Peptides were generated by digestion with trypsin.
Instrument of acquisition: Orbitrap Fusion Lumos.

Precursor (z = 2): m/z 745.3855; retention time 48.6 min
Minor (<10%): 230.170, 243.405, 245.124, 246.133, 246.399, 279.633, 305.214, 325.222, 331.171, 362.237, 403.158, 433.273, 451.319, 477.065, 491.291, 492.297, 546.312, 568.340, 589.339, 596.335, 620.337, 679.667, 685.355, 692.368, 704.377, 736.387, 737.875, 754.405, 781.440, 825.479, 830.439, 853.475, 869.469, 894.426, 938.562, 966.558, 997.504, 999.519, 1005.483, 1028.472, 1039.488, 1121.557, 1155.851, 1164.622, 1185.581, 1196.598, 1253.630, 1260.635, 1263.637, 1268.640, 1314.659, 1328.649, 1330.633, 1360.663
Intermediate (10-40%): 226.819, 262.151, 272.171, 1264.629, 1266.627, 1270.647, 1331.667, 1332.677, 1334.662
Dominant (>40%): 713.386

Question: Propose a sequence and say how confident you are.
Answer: [+304.2071]-GAYGTVIM[+15.9949]DSR (99%)

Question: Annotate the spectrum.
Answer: y2-NH3 = 245.124 | y2 = 262.151 | intact tag = 305.214 | b1 = 362.237 | b2 = 433.273 | a3 = 568.340 | b3 = 596.335 | precursor-CH4SO^2 = 713.386 | precursor-H2O^2 = 736.387 | b5 = 754.405 | a6 = 825.479 | y8-CH4SO = 830.439 | b6 = 853.475 | y8 = 894.426 | a7 = 938.562 | b7 = 966.558 | y9-H2O = 1039.488 | b9-CH4SO = 1164.622

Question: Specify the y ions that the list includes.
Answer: y2 and y8.

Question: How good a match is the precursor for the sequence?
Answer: Calculation gives m/z 745.3856, hence an error of -0.2 ppm.